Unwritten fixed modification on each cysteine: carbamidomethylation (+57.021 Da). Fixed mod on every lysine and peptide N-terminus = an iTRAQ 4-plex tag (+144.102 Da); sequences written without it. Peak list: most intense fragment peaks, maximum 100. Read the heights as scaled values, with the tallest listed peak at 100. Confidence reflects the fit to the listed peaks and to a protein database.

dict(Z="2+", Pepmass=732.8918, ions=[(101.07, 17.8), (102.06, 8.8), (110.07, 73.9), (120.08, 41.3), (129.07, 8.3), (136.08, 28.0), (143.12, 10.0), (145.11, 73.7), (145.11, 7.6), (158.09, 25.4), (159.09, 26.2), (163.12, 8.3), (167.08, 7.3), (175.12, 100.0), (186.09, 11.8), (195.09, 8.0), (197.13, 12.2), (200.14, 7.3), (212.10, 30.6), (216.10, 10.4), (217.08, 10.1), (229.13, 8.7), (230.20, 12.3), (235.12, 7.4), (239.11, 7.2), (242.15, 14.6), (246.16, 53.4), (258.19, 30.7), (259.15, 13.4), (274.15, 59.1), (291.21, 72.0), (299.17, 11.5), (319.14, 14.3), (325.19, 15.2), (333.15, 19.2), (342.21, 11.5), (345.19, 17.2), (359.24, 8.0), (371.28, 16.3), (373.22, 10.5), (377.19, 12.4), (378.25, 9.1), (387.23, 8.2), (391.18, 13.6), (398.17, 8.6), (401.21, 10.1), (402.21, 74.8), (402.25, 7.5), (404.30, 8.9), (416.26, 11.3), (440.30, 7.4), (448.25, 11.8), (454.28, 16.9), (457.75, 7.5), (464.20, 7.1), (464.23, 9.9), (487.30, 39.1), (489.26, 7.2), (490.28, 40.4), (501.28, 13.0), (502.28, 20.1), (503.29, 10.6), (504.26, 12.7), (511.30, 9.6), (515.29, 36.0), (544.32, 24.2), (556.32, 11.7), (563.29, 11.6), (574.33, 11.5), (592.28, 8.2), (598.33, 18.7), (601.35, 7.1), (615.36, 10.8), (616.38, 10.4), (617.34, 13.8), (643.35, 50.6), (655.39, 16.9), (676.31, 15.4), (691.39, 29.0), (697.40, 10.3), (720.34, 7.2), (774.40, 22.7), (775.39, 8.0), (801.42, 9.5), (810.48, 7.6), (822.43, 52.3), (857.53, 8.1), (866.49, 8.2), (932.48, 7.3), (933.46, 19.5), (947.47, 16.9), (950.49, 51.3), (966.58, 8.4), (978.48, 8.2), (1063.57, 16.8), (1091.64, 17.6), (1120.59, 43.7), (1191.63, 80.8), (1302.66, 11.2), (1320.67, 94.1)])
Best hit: EAGLQMFGQLAR
Certainty: 0.99
Could also be: none
Modifications: only the fixed ones
Monoisotopic mass: 1463.7677 Da
Matched intensity: 51%
Backbone bonds with an ion: 11 of 11
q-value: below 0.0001
Protein's organism: Mus musculus
Interpreted peaks:
  175.12 y1
  246.16 y2
  359.24 y3
  487.30 y4
  544.32 y5
  691.39 y6
  822.43 y7
  950.49 y8
  1063.57 y9
  1120.59 y10
  1191.63 y11
  274.15 b1
  345.19 b2
  402.21 b3
  515.29 b4
  643.35 b5
  774.40 b6
  978.48 b8
  158.09 y1-NH3
  229.13 y2-NH3
  342.21 y3-NH3
  933.46 y8-NH3
  615.36 a5
  129.07 internal AG
  186.09 internal GQ
  242.15 internal LQ
  299.17 internal GLQ
  333.15 internal FGQ
  464.20 internal QMFG
  101.07 immonium Q
  102.06 immonium E
  120.08 immonium F
  145.11 cleaved tag

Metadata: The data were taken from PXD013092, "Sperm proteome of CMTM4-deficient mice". The sample analysed here came from Mus musculus. Sample conditions: material: sperm; itraq mix: Cmtm4 knockout and wild type. Protease used: trypsin. Instrument: Q Exactive.